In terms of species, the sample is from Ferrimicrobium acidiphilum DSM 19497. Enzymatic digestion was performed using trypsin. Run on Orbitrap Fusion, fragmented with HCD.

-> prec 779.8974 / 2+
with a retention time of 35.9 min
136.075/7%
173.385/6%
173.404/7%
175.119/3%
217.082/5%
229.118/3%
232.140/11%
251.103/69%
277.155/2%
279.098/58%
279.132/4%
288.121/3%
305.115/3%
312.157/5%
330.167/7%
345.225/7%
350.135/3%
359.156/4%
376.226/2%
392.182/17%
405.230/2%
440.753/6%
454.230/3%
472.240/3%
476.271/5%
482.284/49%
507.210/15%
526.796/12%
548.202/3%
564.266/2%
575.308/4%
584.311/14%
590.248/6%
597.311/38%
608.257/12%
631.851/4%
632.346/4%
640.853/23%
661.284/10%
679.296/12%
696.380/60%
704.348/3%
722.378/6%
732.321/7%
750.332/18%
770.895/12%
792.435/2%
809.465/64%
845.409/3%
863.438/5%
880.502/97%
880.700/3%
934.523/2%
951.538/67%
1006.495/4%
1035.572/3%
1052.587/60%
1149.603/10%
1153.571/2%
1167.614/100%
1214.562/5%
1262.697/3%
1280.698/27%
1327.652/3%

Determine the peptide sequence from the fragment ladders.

The neutral mass is 1557.780 Da for the 2+ precursor at m/z 779.8974.

y ladder, read from the C-terminal end, beginning with water plus a proton (19.018):
y1 175.119: +156.101 = R
y2 232.140: +57.021 = G
y3 345.225: +113.085 = L/I
y4 482.284: +137.059 = H
y5 597.311: +115.027 = D
y6 696.380: +99.069 = V
y7 809.465: +113.085 = L/I
y8 880.502: +71.037 = A
y9 951.538: +71.036 = A
y10 1052.587: +101.049 = T
y11 1167.614: +115.027 = D
y12 1280.698: +113.084 = L/I
How far from the last y ion to MH+? 278.09 = a gap, perhaps D + Y, or F + M, or M + M(+15.99)

We read the b series from the N-terminus, starting from a proton (1.007):
b2 279.098: +278.091 = a gap, perhaps D + Y, or F + M, or M + M(+15.99)
b3 392.182: +113.084 = L/I
b4 507.210: +115.028 = D
b5 608.257: +101.047 = T
b6 679.296: +71.039 = A
b7 750.332: +71.036 = A
b 1214.562: +464.230 = a stretch of undetermined residues
b 1327.652: +113.090 = L/I
Step from the last b ion to MH+ less water: 213.12 = a gap, perhaps G + R, or N + V

The steps fix <278.091>LDTAALVDHLGR, where a mass stands for residues that they leave open. Each L may be isoleucine.

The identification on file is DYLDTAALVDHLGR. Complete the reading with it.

278.091: DY, 278.090 by calculation
Peptide mass: 1557.779 Da (calculated).

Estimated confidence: 0.99
Marked peaks:
136.075 immonium Y
175.119 y1
217.082 internal DT
229.118 internal LD
232.140 y2
251.103 a2
277.155 internal YL
279.098 b2
288.121 internal DTA
312.157 internal LDT-H2O
330.167 internal LDT
345.225 y3
359.156 internal DTAA
392.182 b3
440.753 y8^2+
476.271 y9^2+
482.284 y4
507.210 b4
526.796 y10^2+
575.308 y11-H2O^2+
584.311 y11^2+
590.248 b5-H2O
597.311 y5
608.257 b5
631.851 y12-H2O^2+
640.853 y12^2+
661.284 b6-H2O
679.296 b6
696.380 y6
722.378 y13^2+
732.321 b7-H2O
750.332 b7
770.895 precursor-H2O^2+
792.435 y7-NH3
809.465 y7
845.409 b8-H2O
880.502 y8
951.538 y9
1052.587 y10
1149.603 y11-H2O
1167.614 y11
1214.562 b11
1262.697 y12-H2O
1280.698 y12
1327.652 b12